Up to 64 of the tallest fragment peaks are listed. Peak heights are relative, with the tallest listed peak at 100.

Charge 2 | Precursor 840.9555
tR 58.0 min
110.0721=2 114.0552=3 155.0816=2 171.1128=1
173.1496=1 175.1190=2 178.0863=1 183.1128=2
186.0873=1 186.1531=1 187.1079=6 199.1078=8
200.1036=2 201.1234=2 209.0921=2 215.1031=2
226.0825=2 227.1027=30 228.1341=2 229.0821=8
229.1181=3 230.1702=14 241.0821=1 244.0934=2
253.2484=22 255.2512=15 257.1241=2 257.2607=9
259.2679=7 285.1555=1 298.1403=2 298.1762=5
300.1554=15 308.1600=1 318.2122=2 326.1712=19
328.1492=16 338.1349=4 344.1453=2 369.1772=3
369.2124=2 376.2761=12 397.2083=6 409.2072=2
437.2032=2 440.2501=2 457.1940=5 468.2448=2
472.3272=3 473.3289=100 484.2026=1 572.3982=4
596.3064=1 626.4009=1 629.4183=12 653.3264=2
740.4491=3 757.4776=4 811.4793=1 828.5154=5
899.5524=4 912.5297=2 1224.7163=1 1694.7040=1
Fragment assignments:
y1: 376.2761
y2: 473.3289
y3: 572.3982
y4: 629.4183
y5: 757.4776
y6: 828.5154
y7: 899.5524
y10: 1224.7163
b1: 114.0552
b2: 229.0821
b3: 328.1492
b4: 457.1940
y5-NH3: 740.4491
a3: 300.1554
internal-VA: 171.1128
internal-QG: 186.0873
internal-DV-CO: 187.1079
internal-EP-CO: 199.1078
internal-AQ: 200.1036
internal-VE-CO: 201.1234
internal-EP-H2O: 209.0921
internal-DV: 215.1031
internal-EP: 227.1027
internal-VE: 229.1181
internal-AQG: 257.1241
internal-QGV: 285.1555
internal-VEP-H2O: 308.1600
internal-VEP: 326.1712
internal-DVE: 344.1453
internal-PEVA: 397.2083
internal-PEVAA: 468.2448
internal-PEVAAQ: 596.3064
intact tag: 230.1702
Peptide candidates:
1. (+42.01)-ADVEPEVAAQGVPK(+229.16) (confidence 99%)
Calculated mass: 1679.8933 Da
Precursor mass error: +1.9 ppm
Backbone bonds with an ion: 11 of 13
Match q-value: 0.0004
Observed mass: 1679.896 Da

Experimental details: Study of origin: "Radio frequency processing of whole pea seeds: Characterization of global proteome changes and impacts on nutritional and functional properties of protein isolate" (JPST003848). Sample organism: Lathyrus oleraceus subsp. oleraceus. Sample details: material: seed protein isolate. Proteins were proteolysed with trypsin. MS/MS acquired on Q Exactive.